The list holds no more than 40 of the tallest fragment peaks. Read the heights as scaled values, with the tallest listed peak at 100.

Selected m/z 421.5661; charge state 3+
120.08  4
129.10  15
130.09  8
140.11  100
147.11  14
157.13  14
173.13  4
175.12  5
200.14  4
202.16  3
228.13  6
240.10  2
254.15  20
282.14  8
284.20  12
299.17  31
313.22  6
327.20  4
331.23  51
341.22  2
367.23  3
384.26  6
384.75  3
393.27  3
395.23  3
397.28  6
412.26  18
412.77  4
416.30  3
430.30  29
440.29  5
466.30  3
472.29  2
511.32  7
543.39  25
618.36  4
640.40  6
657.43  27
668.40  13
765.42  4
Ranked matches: {"IQQQFSDLKR": "90%"}
PTMs: none | Chemical formula: C55H91N17O17 | Monoisotopic mass: 1261.6779 Da | Share of listed intensity explained: 5% | Protein match: Pre-mRNA-processing factor 6 (PRPF6, O94906) | Protein positions: 138-147 | Protein's organism: Homo sapiens
Fragment matches:
imm(F) 120.08
y1 175.12
y3-17^2+ 200.14
y3 416.30
y5 618.36
y6 765.42

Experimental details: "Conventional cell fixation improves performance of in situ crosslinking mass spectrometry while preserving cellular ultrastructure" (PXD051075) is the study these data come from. Species listed for the study: Escherichia coli and Homo sapiens. Experimental condition: strain: A549; material: cells; treatment: 4% formaldehyde fixation; dose: 1 mM labeling reagent; time: 30 min labeling; medium: Ham's F-12K with 10% FBS. Protein cleavage by trypsin. Note that the data were acquired on Orbitrap Eclipse with HCD fragmentation.